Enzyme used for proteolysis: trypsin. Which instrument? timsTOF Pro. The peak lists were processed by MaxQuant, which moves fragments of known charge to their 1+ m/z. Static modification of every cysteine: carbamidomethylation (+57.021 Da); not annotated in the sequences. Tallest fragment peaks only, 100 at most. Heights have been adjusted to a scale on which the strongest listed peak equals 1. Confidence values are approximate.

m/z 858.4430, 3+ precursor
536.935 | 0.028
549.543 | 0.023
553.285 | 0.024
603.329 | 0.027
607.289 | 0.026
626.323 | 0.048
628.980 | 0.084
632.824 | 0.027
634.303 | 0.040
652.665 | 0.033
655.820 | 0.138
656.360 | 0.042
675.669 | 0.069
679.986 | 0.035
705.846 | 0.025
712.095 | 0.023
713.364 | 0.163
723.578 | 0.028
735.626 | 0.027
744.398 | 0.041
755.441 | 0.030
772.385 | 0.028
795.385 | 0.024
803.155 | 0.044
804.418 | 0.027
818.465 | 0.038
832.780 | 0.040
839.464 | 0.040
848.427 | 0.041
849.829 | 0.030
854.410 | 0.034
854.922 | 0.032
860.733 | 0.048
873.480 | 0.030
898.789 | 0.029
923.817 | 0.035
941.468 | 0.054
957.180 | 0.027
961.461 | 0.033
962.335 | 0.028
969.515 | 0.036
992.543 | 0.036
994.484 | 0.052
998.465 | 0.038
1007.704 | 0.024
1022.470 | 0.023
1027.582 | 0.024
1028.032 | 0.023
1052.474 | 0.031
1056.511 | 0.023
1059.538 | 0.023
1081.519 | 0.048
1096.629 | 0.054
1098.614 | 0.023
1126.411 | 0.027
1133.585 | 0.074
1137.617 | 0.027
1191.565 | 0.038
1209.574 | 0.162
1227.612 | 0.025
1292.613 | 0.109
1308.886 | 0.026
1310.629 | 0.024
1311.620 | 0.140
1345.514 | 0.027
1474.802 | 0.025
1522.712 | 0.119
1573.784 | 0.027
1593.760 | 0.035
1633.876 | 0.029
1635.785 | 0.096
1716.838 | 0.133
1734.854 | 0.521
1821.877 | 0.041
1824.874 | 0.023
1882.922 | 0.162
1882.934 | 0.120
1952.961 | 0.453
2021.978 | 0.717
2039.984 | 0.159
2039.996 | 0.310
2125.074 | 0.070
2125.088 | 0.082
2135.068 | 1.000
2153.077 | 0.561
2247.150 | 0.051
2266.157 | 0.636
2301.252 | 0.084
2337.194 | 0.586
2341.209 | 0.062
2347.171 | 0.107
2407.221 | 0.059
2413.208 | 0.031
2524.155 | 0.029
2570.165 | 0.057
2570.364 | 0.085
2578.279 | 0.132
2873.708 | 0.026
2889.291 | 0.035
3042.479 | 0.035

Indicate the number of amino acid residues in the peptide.
24 residues long.

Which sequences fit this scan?
RGIHCAIDASQTPDIVFASILAAF, 99%

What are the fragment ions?
- 2135.068: b20-H2O
- 2021.978: b19-H2O
- 2266.157: b21
- 2337.194: b22
- 2153.077: b20
- 1734.854: b16
- 1952.961: b18
- 2039.996: b19
- 1209.574: b11
- 655.820: b12^2+
- 1716.838: b16-H2O
- 1522.712: b14
- 1292.613: b12-H2O
- 1635.785: b15
- 2125.088: a20
- 1133.585: b21^2+
- 941.468: b17^2+
- 994.484: b9
- 1081.519: b10
- 839.464: y8
- 1191.565: b11-H2O
- 1474.802: y14-H2O
- 1310.629: b12

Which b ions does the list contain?
b9, b10, b11, b12, b14, b15, b16, b17, b18, b19, b20, b21 and b22.